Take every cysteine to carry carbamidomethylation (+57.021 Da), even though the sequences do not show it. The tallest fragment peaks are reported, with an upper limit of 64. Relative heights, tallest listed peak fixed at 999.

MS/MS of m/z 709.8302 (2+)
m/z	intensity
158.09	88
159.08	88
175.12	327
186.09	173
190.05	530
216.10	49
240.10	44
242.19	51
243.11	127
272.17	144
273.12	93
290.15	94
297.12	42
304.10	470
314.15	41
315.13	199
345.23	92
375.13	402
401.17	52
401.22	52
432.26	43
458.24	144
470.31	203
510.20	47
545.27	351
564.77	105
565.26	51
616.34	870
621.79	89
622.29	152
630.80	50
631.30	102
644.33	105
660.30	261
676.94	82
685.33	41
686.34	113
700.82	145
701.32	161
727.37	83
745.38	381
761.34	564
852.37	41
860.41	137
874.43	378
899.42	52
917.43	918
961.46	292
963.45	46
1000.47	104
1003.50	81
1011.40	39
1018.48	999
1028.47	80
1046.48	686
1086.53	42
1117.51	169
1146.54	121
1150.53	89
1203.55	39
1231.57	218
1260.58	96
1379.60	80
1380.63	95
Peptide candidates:
1. SAGGQGSLTDSGPER, very high, 99%
Calculated monoisotopic mass: 1417.6433 Da
Intensity explained: 43%
Backbone bonds with an ion: 12 of 14
Protein match: Alpha-taxilin (TXLNA, P40222)
Taxon: Homo sapiens
Order not fixed by the main ion series: S1-A2, P13-E14
Peak assignments: 1018.48 [y10] | 761.34 [y7] | 874.43 [y8] | 545.27 [y5] | 175.12 [y1] | 961.46 [y9] | 660.30 [y6] | 186.09 [int(GQ)] | 701.32 [prec-17^2] | 622.29 [y13-17^2] | 700.82 [prec-18^2] | 458.24 [y4] | 243.11 [int(GGQ)] | 1146.54 [y11] | 564.77 [y11-18^2] | 1000.47 [y10-18] | 1260.58 [y13] | 273.12 [b4] | 621.79 [y13-18^2] | 158.09 [y1-17] | 159.08 [b2] | 401.17 [b5] | 401.22 [y3] | 565.26 [y11-17^2] | 630.80 [y13^2] | 216.10 [b3] | 314.15 [int(AGGQ)] | 1203.55 [y12]

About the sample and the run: The sample is from Homo sapiens. A COFRADIC protocol is applied to enrich ubiquitinated peptides from a native human Jurkat cell lysate and map endogenous ubiquitination sites without tagged ubiquitin or remnant antibodies. A single lysate was processed and its COFRADIC fractions were analysed separately by LC-MS/MS. Dissociation method: HCD.